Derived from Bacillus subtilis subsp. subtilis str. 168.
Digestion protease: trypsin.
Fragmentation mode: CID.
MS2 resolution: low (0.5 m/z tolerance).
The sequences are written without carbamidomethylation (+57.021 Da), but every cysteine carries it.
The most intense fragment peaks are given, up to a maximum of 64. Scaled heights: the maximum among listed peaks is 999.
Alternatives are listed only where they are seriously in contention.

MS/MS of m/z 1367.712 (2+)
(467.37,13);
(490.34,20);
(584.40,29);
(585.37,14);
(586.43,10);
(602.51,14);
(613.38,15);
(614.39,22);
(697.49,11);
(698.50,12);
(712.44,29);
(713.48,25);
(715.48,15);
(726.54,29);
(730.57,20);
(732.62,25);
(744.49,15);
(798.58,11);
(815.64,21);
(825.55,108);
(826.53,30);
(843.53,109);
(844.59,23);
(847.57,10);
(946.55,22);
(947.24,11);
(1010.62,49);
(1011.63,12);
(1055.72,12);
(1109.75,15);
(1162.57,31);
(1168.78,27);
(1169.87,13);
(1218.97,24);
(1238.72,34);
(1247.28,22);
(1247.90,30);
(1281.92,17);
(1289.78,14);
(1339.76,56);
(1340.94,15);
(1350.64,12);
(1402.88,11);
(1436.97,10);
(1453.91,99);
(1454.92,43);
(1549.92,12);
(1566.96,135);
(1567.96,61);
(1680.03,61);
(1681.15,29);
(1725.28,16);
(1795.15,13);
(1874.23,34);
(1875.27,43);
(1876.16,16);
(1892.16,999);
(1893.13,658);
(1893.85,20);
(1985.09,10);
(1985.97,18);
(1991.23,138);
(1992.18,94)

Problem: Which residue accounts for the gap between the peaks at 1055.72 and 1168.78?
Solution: Gap of 113.06 observed, consistent with residue mass 113.08 for leucine or isoleucine (L/I).

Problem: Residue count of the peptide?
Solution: 25 residues in total.

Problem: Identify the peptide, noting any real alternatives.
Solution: IQGIGAGFVPDILNTEVYDEIFPVK, probability 90%

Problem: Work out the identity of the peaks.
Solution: 490.34 (y4+), 726.54 (b8-H2O+), 732.62 (y6+), 744.49 (b8+), 815.64 (a9+), 825.55 (b9-H2O+), 843.53 (b9+), 844.59 (b9+ iso1), 847.57 (y7+), 946.55 (y16++), 1010.62 (y8+), 1011.63 (y8+ iso1), 1055.72 (b11+), 1109.75 (y9+), 1168.78 (b12+), 1169.87 (b12+ iso1), 1218.97 (y22++), 1238.72 (y10+), 1247.28 (y23++), 1339.76 (y11+), 1340.94 (y11+ iso1), 1453.91 (y12+), 1454.92 (y12+ iso1), 1566.96 (y13+), 1567.96 (y13+ iso1), 1680.03 (y14+), 1681.15 (y14+ iso1), 1874.23 (y16-H2O+), 1892.16 (y16+), 1893.13 (y16+ iso1), 1985.09 (b19-H2O+), 1991.23 (y17+), 1992.18 (y17+ iso1)

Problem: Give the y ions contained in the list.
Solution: y4, y6, y7, y8, y9, y10, y11, y12, y13, y14, y16, y17, y22 and y23.